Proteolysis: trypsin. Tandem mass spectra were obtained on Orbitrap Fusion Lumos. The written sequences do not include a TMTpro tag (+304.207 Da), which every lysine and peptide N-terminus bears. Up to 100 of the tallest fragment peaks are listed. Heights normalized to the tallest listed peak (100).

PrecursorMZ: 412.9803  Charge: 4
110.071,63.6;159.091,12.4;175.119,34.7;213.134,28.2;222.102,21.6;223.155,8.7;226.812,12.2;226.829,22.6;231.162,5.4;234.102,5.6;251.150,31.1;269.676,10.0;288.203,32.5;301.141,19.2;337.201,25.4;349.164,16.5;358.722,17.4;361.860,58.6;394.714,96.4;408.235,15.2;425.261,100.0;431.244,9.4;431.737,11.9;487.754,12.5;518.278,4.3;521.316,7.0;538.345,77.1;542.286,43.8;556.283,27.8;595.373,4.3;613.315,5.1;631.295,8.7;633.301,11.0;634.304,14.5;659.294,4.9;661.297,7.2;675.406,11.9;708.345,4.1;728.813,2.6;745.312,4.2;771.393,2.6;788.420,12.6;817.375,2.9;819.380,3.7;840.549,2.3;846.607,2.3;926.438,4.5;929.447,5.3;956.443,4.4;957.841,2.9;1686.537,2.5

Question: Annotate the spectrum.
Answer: 175.119 = y1, 288.203 = y2, 425.261 = y3, 213.134 = y3(2+), 538.345 = y4, 269.676 = y4(2+), 675.406 = y5, 431.244 = y6(2+), 231.162 = b1(2+), 337.201 = b3(2+), 788.420 = b4, 394.714 = b4(2+), 487.754 = b5(2+), 556.283 = b6(2+), 408.235 = y3-NH3, 521.316 = y4-NH3, 771.393 = b4-NH3, 223.155 = int. HL-CO, 251.150 = int. HL, 110.071 = imm. H, 159.091 = imm. W

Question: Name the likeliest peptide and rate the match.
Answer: RPDDWHLHLR - 0.99

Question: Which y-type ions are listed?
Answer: y1, y2, y3, y4, y5 and y6.